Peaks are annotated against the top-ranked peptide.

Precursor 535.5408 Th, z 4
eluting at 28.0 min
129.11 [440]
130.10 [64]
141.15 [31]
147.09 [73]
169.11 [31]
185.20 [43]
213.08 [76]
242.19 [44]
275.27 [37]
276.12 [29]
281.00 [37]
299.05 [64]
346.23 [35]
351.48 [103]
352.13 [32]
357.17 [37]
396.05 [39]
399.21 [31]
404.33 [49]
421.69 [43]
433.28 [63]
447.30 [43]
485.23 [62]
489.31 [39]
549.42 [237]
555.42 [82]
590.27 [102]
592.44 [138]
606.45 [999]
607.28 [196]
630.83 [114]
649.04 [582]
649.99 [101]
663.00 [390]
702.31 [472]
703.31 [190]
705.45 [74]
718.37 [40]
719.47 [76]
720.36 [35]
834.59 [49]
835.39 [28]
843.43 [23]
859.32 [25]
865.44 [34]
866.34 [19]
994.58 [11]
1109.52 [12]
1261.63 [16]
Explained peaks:
y1-H2O+	129.11
y1+	147.09
y4+	346.23
y8++	351.48
y5+	447.30
b9++	485.23
b10++	549.42
b11++	606.45
b12++	663.00
y8+	702.31
y8+ M+1	703.31
b13++	719.47
Candidate sequences: {"LWRDGRGAGQNIIPASTGAAK": "good"}
PTMs: none | Formula: C92H151N31O28 | Monoisotopic mass: 2138.1345 Da | Precursor error: -0.2 ppm | Explained intensity: 56% | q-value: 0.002 | Measured neutral mass: 2138.134 Da

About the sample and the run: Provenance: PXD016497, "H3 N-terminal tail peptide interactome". Biological source: Xenopus laevis. Experimental condition: material: egg extract; extract: biotinylated H3.3 N-terminal tail peptide pull-down, streptavidin beads. The peptides result from digestion with trypsin. Instrument = Orbitrap Fusion; fragmentation = HCD. Low-resolution MS/MS; allow 0.5 m/z on fragment masses.